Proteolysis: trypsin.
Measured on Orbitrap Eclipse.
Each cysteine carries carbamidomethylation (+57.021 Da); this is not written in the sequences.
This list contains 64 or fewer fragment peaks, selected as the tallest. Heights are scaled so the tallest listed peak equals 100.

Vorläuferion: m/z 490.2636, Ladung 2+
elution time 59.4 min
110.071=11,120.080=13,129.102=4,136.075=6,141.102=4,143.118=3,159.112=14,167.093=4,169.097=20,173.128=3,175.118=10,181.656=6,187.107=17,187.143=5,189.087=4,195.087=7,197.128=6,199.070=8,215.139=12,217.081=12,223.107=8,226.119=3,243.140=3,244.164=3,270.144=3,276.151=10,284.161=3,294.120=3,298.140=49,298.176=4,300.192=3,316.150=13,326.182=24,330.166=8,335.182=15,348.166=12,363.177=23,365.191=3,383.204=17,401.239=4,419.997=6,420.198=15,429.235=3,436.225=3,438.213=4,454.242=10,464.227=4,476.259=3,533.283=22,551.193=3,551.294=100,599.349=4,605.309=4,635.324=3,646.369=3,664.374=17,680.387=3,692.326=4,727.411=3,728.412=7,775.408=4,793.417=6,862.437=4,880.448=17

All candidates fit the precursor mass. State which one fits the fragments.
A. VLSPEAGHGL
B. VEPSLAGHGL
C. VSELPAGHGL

(C)

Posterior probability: 99%
Labelled peaks: [(110.071, "Imm-H"), (159.112, "a2"), (167.093, "int(GH-CO)"), (169.097, "b2-H2O"), (187.107, "b2"), (189.087, "int(SE-CO)"), (195.087, "int(GH)"), (199.070, "int(SE-H2O)"), (217.081, "int(SE)"), (226.119, "int(PAG)"), (276.151, "y6++"), (298.140, "b3-H2O"), (316.150, "b3"), (326.182, "y3"), (330.166, "int(SEL)"), (363.177, "int(PAGH)"), (365.191, "y4-H2O"), (383.204, "y4"), (401.239, "a4"), (420.198, "int(PAGHG)"), (429.235, "b4"), (454.242, "y5"), (551.294, "y6"), (664.374, "y7"), (775.408, "y8-H2O"), (793.417, "y8"), (862.437, "y9-H2O"), (880.448, "y9")]